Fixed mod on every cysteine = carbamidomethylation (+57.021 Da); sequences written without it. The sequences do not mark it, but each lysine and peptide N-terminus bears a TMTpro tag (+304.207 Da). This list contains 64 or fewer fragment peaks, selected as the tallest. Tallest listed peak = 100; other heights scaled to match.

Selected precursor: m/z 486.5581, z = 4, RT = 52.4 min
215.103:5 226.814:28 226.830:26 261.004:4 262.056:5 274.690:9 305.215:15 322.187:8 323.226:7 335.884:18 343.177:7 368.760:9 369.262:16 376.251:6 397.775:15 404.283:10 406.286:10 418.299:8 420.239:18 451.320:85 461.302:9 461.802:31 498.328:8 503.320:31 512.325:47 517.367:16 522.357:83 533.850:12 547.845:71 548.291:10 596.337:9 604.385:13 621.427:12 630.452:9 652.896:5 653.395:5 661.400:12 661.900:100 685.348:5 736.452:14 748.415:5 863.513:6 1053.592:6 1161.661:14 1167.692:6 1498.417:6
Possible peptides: {"KGQTALDVAK": 0.99}
Modified residues: only the fixed ones
Formula: C68[13C]21H154N16[15N]6O24
Error: -0.0 ppm
Cleavages seen: 9 of 9
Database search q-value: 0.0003
Source protein: Uncharacterized protein (Bd3460, Q6MHS9)
Position in protein: 196-205
Organism: Bdellovibrio bacteriovorus
Fragment ions:
b(7)++: 661.90
y(1): 451.32
y(2): 522.36
b(5)++: 547.85
b(4)++: 512.33
b(3)++: 461.80
b(4)-H2O++: 503.32
b(1)++: 369.26
cleaved tag: 305.22
b(2)++: 397.78
y(4): 736.45
b(6)++: 604.39
y(3): 621.43
internal-DV: 215.10
b(7)-H2O++ isotope: 653.40
b(7)-H2O++: 652.90

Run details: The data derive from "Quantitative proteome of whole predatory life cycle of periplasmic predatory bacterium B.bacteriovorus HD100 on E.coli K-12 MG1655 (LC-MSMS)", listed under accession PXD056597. The sample was prepared from Bdellovibrio bacteriovorus HD100. Sample conditions: strain: HD100 and K-12 MG1655; material: cell pellet; genotype: wild type; medium: Ca/HEPES buffer. Digestion of the proteins employed trypsin. The instrument in this experiment was Orbitrap Fusion Lumos.